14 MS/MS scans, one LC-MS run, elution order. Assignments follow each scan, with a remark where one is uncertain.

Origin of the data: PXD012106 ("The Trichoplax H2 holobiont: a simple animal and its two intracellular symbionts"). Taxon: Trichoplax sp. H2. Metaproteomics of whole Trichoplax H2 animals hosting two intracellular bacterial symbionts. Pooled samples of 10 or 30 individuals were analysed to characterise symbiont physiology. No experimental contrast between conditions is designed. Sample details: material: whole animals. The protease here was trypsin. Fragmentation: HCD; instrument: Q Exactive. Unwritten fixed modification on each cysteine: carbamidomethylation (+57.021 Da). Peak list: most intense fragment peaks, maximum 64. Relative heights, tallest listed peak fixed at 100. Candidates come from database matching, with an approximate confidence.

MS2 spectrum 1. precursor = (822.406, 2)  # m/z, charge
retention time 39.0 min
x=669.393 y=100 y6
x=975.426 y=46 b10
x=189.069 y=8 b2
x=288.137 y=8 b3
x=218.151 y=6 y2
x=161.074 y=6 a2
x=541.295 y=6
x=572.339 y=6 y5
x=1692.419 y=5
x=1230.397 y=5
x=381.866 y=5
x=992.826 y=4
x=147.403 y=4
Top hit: GMVAGDSKNDPPKEAK
Assignment confidence: 90%
Other possibilities: none found
Elemental formula: C68H114N20O25S; Calculated mass: 1642.7985 Da; Order not shown by the fragments: G1-M2, A4-D10, P12-E14, A15-K16

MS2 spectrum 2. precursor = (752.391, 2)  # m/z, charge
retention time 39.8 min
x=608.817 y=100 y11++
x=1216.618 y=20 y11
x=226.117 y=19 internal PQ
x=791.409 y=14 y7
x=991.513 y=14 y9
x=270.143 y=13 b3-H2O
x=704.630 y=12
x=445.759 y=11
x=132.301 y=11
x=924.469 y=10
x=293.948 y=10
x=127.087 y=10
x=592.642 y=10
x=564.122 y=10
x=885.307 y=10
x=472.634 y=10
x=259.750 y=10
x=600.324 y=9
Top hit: TSVPQTVNSSNNKK
Assignment confidence: 60%
Other possibilities: none found

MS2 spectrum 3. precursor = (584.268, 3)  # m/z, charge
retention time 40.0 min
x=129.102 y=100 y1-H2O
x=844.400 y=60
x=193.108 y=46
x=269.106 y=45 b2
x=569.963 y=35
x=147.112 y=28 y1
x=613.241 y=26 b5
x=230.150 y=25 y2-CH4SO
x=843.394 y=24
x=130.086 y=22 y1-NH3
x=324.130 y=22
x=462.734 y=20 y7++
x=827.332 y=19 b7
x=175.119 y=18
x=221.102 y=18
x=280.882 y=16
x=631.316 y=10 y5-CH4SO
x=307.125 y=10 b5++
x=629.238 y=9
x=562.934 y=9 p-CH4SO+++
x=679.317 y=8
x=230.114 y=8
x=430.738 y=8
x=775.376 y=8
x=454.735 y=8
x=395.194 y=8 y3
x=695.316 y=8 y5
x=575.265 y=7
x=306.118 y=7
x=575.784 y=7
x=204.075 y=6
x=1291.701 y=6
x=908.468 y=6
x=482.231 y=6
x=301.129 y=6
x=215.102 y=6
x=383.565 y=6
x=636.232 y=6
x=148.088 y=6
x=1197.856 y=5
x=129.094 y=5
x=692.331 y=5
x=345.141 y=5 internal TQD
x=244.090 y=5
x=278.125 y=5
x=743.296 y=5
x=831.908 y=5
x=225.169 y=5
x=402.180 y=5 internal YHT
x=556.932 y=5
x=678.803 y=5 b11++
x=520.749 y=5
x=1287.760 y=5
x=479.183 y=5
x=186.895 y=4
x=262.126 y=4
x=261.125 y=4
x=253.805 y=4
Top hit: HMTQDVDTKYHTM(+15.99)K
Assignment confidence: 90%
Other possibilities: none found
Elemental formula: C73H115N21O25S2; Calculated mass: 1749.7814 Da; Order not shown by the fragments: H1-M2, T3-D5, V6-D7, T8-K9, Y10-H11, T12-M13

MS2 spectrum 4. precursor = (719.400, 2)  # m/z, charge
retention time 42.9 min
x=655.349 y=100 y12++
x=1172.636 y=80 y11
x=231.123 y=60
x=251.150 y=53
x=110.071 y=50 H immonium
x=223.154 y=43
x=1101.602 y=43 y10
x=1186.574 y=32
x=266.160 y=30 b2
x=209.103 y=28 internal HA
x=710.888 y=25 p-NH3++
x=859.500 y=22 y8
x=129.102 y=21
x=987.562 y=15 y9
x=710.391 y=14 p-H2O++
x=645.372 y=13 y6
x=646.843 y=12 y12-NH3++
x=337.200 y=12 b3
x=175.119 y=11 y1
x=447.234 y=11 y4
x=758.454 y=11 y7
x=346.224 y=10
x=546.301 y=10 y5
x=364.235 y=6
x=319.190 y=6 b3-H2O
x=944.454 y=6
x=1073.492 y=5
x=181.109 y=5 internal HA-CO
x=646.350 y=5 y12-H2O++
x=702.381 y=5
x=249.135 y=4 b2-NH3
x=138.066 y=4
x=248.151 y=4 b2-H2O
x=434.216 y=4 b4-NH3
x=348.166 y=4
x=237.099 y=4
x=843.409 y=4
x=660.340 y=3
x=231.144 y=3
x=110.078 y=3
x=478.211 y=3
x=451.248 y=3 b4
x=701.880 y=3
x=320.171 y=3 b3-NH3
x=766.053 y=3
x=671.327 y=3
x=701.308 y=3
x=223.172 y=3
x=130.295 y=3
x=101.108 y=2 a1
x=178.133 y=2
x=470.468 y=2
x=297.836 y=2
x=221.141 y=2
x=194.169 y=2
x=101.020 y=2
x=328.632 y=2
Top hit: KHANQTLVVNSAR
Assignment confidence: 99%
Other possibilities: none found
Elemental formula: C60H104N22O19; Calculated mass: 1436.7848 Da; Order not shown by the fragments: N10-A12

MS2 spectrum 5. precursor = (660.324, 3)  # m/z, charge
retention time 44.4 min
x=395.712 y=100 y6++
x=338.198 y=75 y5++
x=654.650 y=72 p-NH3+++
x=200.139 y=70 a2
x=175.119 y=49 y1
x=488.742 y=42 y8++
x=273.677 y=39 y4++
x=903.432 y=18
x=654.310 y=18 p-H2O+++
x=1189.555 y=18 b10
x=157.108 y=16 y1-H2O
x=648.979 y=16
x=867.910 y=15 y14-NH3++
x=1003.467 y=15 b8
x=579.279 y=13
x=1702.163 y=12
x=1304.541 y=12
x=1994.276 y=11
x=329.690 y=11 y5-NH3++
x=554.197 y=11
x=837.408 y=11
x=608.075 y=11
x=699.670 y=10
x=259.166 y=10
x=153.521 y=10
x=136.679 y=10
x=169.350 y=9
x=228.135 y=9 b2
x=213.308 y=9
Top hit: NLTERPYEADDEKSRR
Assignment confidence: 90%
Other possibilities: none found
Elemental formula: C81H131N27O31; Calculated mass: 1977.9504 Da; Order not shown by the fragments: N1-L2, T3-E8, A9-D10, K13-R15

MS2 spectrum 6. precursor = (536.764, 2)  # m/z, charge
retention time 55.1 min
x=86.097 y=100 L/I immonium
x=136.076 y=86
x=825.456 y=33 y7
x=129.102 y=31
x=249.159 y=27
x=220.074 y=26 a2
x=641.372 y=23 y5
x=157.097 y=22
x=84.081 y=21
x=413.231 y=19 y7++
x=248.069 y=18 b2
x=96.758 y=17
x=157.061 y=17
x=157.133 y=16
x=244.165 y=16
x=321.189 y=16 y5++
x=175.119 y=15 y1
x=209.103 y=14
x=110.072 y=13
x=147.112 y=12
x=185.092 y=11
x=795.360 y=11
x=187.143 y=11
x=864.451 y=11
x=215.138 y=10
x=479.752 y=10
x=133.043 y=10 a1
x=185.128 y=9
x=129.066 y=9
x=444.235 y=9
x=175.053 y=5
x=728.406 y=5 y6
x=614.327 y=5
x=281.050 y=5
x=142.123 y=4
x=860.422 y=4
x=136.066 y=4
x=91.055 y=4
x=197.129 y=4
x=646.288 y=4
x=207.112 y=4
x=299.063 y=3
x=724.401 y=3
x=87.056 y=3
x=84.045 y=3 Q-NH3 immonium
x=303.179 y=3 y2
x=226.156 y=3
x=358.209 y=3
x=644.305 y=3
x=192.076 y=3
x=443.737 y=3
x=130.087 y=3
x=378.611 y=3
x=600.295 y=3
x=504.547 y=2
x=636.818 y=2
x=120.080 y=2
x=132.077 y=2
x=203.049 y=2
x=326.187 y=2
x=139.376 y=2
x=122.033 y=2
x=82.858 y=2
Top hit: CSPSPLQQR
Assignment confidence: 98%
Other possibilities: none found
Elemental formula: C43H73N15O15S; Calculated mass: 1071.5131 Da; Order not shown by the fragments: C1-S2, P5-Q7

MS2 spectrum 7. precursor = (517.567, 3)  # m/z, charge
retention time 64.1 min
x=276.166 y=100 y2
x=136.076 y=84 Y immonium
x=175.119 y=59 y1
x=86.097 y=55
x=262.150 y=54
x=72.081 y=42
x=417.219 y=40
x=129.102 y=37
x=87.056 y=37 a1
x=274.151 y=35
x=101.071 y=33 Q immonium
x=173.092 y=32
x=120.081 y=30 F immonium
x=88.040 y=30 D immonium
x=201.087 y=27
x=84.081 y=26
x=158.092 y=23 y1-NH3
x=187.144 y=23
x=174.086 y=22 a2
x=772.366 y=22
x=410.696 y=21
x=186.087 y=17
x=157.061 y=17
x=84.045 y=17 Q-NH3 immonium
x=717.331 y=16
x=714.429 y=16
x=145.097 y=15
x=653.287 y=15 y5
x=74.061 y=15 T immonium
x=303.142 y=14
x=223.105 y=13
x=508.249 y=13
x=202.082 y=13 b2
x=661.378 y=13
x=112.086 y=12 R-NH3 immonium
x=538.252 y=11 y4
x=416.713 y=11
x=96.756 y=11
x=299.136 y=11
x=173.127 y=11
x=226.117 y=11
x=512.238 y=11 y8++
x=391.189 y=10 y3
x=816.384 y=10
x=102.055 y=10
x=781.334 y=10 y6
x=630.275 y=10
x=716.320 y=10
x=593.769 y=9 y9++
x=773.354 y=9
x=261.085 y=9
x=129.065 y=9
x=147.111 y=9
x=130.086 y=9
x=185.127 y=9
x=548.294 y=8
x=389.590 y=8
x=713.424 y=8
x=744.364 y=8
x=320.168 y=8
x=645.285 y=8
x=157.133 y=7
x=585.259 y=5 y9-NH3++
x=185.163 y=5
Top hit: NSYYNKQDFDTR
Assignment confidence: 99%
Other possibilities: none found
Elemental formula: C67H95N19O24; Calculated mass: 1549.6797 Da; Order not shown by the fragments: N1-S2, N5-K6

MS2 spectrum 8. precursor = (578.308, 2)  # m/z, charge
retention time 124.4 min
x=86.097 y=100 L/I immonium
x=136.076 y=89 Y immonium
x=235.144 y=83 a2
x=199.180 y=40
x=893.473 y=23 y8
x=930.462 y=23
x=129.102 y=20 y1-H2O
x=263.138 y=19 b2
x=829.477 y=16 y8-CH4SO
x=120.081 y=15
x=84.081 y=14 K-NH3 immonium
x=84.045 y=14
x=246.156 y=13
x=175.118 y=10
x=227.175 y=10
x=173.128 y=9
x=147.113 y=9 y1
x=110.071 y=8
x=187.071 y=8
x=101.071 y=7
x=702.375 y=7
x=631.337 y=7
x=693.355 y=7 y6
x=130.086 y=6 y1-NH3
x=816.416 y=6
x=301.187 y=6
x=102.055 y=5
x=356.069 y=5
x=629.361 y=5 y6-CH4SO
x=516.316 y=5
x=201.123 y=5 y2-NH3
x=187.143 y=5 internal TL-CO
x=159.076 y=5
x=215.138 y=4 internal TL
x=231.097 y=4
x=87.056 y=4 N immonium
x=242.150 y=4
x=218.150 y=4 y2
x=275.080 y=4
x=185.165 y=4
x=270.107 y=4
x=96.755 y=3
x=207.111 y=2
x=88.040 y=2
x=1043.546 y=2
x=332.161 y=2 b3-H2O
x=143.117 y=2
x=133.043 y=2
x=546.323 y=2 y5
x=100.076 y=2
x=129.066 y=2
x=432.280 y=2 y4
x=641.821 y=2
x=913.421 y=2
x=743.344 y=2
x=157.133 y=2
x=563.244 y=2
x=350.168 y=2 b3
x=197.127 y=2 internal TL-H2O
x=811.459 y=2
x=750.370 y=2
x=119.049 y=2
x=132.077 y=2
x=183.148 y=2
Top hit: YVSLM(+15.99)NTLAK
Assignment confidence: 99%
Other possibilities: none found
Elemental formula: C51H86N12O16S; Calculated mass: 1154.6005 Da; Order not shown by the fragments: Y1-V2, T7-L8
Looks chimeric with: IINNADEVLR (2+, m/z 578.82): y1 175.118, b2 227.175, y4 516.316, y5 631.337, y6 702.375, y7 816.416, y8 930.462, y9 1043.546

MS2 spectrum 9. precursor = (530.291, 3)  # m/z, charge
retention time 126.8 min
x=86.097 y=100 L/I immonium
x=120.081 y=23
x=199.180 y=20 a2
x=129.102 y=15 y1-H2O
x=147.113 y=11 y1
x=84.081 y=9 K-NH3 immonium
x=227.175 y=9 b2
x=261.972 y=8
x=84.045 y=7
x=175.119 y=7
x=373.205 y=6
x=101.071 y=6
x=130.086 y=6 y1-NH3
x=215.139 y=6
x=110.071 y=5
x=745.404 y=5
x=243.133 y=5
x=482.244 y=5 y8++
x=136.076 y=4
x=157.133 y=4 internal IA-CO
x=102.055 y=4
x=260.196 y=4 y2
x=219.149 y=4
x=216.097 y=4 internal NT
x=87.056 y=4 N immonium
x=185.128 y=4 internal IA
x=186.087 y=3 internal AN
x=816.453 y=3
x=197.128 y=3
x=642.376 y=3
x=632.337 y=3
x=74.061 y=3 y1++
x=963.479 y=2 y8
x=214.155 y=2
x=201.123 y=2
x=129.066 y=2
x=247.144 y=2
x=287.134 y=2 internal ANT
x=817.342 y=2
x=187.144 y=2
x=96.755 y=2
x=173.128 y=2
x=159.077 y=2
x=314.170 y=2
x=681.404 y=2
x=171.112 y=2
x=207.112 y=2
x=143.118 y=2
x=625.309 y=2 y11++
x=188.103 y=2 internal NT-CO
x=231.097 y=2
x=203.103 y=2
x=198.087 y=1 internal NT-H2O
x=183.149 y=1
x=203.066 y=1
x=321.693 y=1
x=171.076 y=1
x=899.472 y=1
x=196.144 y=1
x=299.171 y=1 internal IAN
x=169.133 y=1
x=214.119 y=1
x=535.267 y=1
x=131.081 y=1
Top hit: ILIANTPM(+15.99)DTDKIK
Assignment confidence: 90%
Other possibilities: none found
Elemental formula: C69H121N17O23S; Calculated mass: 1587.8542 Da; Order not shown by the fragments: A4-T6, P7-K12

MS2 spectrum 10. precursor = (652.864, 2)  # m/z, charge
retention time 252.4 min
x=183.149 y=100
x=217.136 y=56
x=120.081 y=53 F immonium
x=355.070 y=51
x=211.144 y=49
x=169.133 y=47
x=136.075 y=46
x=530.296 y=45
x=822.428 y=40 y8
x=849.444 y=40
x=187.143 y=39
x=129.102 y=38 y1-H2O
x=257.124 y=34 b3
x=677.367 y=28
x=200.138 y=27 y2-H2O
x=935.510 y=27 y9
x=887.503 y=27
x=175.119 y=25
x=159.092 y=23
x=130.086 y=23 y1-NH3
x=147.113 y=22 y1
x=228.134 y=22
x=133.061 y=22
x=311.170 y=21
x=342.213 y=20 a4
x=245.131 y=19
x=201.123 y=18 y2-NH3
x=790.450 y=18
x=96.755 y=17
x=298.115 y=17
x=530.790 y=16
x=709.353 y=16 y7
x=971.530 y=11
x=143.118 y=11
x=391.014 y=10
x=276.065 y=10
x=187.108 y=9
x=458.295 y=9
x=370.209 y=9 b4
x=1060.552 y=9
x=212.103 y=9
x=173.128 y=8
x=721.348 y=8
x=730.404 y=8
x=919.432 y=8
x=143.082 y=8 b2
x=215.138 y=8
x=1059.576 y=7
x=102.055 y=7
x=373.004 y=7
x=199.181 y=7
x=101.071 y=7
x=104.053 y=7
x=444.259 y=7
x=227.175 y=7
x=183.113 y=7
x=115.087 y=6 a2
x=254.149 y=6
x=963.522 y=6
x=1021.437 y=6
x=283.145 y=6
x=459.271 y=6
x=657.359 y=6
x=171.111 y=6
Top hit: AANILLDAFGTAK
Assignment confidence: 99%
Other possibilities: none found
Elemental formula: C59H97N15O18; Calculated mass: 1303.7136 Da; Order not shown by the fragments: D7-A12

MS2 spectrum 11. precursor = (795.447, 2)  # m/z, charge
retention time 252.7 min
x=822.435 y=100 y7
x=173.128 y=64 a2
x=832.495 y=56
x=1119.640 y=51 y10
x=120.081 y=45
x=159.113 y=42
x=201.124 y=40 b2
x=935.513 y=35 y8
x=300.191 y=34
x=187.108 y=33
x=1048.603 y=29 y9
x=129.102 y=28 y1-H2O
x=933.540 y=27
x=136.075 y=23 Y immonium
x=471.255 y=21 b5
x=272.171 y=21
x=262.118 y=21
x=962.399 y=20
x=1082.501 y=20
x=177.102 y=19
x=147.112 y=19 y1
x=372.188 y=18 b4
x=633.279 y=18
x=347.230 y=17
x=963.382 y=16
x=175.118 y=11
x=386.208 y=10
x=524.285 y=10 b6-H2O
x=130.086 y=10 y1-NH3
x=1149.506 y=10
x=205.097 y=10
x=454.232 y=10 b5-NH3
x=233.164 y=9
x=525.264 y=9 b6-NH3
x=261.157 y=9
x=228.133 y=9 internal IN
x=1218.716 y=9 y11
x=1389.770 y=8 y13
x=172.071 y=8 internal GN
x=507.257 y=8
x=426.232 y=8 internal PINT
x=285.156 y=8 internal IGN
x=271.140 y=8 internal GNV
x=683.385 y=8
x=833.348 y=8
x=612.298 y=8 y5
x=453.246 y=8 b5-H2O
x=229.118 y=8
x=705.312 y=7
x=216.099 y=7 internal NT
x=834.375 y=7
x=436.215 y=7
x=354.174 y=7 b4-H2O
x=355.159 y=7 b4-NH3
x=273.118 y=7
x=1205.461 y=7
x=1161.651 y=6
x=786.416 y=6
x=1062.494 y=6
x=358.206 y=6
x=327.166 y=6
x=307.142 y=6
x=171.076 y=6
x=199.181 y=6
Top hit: SIGNVALLPINTSYK
Assignment confidence: 99%
Other possibilities: none found
Elemental formula: C72H120N18O22; Calculated mass: 1588.8825 Da; Order not shown by the fragments: S1-I2, G3-N4, P9-I10, N11-Y14

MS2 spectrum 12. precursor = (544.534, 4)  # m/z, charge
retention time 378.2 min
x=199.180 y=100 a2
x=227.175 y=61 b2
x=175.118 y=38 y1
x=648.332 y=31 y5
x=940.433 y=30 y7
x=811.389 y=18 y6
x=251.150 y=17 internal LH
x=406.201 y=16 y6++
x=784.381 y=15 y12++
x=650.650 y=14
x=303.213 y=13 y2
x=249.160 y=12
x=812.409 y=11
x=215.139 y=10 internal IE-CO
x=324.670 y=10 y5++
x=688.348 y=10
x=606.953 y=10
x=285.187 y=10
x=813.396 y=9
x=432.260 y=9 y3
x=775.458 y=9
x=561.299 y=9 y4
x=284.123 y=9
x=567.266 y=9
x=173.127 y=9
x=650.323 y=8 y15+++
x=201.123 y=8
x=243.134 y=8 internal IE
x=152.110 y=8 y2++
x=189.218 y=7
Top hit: IILHMKEEQIEYSEEKR
Assignment confidence: 99%
Other possibilities: none found
Elemental formula: C95H155N25O31S; Calculated mass: 2174.1042 Da; Order not shown by the fragments: L3-M5, K6-I10

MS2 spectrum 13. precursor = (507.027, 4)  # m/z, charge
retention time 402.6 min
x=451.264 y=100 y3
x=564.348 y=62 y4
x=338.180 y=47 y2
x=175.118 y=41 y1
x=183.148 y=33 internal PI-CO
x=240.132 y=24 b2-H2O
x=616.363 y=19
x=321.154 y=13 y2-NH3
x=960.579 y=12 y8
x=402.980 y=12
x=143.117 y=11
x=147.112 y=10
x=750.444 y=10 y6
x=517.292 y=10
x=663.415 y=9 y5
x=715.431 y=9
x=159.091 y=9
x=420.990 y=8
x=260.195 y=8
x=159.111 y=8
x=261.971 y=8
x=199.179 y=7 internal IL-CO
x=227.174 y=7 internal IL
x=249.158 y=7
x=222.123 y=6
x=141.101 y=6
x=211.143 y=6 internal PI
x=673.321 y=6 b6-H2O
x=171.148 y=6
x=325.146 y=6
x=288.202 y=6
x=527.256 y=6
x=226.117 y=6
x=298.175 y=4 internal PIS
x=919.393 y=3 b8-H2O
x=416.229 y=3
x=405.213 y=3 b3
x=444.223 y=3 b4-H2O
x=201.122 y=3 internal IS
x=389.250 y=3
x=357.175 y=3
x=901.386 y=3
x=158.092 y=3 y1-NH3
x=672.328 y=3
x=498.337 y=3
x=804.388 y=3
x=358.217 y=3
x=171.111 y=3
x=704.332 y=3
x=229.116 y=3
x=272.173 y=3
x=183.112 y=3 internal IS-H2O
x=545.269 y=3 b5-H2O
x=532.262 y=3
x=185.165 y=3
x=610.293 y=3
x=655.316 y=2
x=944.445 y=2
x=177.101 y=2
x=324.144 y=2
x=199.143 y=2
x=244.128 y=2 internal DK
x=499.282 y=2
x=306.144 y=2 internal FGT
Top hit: EKFGTQMDKPISVILYR
Assignment confidence: 99%
Other possibilities: none found
Elemental formula: C92H149N23O26S; Calculated mass: 2024.0765 Da; Order not shown by the fragments: E1-F3, G4-K9, P10-I11

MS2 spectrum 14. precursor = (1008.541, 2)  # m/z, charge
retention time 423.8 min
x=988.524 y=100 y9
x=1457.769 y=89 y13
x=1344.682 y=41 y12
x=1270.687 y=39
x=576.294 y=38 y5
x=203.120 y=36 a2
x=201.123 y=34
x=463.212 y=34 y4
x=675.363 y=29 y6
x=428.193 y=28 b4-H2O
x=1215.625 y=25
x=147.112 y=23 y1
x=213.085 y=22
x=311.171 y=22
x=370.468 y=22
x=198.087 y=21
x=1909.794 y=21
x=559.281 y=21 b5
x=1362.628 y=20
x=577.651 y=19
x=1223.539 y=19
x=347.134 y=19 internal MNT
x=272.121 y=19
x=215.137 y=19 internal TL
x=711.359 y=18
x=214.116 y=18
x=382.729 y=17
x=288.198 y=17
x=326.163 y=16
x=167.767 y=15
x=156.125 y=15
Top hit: VMNTLIENIAELVINSDK
Assignment confidence: 90%
Other possibilities: none found
Elemental formula: C87H150N22O30S; Calculated mass: 2015.0609 Da; Order not shown by the fragments: V1-L5, E7-I9, A10-L12, N15-D17